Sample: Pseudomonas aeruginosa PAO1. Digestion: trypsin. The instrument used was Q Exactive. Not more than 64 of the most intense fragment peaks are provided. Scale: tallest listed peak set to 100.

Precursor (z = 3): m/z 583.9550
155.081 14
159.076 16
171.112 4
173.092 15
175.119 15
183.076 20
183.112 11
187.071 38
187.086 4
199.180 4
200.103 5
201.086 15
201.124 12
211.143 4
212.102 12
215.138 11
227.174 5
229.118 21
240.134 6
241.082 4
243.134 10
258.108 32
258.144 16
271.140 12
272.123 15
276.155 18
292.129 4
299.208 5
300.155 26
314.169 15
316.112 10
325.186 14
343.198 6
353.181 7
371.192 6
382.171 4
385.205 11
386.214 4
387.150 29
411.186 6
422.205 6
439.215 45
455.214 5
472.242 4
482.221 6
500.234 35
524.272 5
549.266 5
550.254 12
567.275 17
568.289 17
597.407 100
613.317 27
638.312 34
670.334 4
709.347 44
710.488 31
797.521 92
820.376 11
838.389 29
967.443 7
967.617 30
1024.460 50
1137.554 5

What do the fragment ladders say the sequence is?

For precursor m/z 583.9550 and charge 3+: neutral mass 1748.843 Da.

y ladder as read from the C-terminus, with water plus a proton (19.018) as the base:
y2 276.155: +257.137 = a gap that fits E + K, or R + T (order open)
y3 439.215: +163.060 = Y
y4 567.275: +128.060 = Q
y5 638.312: +71.037 = A
y6 709.347: +71.035 = A
y7 838.389: +129.042 = E
y8 967.443: +129.054 = E
y9 1024.460: +57.017 = G
y10 1137.554: +113.094 = L/I
Mass difference, last y ion to MH+: 612.30 = residues not identified by this step

b series, read from the N-terminus, beginning at a proton (1.007):
b2 229.118: +228.111 = a gap that fits D + L/I, or E + V, or M + P (order open)
b3 300.155: +71.037 = A
b4 371.192: +71.037 = A
b5 500.234: +129.042 = E
b6 613.317: +113.083 = L/I

The steps fix {228.111}AAELLGEEAAQY{257.137}, where a mass stands for residues that they leave open. Read L as L or I.

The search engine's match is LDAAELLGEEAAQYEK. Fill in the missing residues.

228.111 Da is LD, whose residues add up to 228.111.
257.137 Da is EK, whose residues add up to 257.138.
Calculated mass 1748.847 Da; observed 1748.843 Da.

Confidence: 99%
Peak labels:
276.155 → y_2
439.215 → y_3
567.275 → y_4
638.312 → y_5
709.347 → y_6
838.389 → y_7
967.443 → y_8
1024.460 → y_9
1137.554 → y_10
229.118 → b_2
300.155 → b_3
371.192 → b_4
500.234 → b_5
613.317 → b_6
258.144 → y_2-H2O
549.266 → y_4-H2O
550.254 → y_4-NH3
820.376 → y_7-H2O
411.186 → y_7-NH3++
353.181 → b_4-H2O
482.221 → b_5-H2O
201.124 → a_2
343.198 → a_4
472.242 → a_5
258.108 → internal-DAA
271.140 → internal-AAQ
272.123 → internal-AAE
314.169 → internal-AEL
316.112 → internal-GEE
385.205 → internal-AAEL
387.150 → internal-DAAE